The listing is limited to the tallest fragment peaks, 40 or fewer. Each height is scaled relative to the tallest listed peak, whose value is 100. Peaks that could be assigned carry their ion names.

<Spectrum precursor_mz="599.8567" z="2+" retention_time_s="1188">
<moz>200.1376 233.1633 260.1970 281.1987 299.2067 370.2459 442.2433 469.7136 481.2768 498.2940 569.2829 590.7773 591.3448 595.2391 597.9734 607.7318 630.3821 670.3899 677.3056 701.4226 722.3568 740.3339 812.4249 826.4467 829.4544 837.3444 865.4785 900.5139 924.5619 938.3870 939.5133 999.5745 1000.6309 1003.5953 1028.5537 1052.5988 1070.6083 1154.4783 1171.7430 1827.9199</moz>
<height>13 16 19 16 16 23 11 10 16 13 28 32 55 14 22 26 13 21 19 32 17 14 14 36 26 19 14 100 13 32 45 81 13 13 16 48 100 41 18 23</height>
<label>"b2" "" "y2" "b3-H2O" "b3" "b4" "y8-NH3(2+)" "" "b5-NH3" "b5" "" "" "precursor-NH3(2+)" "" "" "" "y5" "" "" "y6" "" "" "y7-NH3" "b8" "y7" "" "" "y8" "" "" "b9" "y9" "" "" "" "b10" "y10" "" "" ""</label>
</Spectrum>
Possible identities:
#1 KAVAQAQELLK, high
Modifications: none
Theoretical neutral mass: 1197.7081 Da
Explained intensity: 62%
Observed mass: 1197.699 Da
Stretches of unproven order: Q7-E8

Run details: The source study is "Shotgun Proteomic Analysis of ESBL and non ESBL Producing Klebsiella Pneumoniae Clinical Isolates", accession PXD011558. The analysed material came from Klebsiella pneumoniae subsp. pneumoniae KP5-1. Shotgun proteomics of clinical Klebsiella pneumoniae isolates, comparing isolates that produce extended-spectrum beta-lactamase (ESBL) with non-producers. enzyme=trypsin. The instrument was TripleTOF 5600.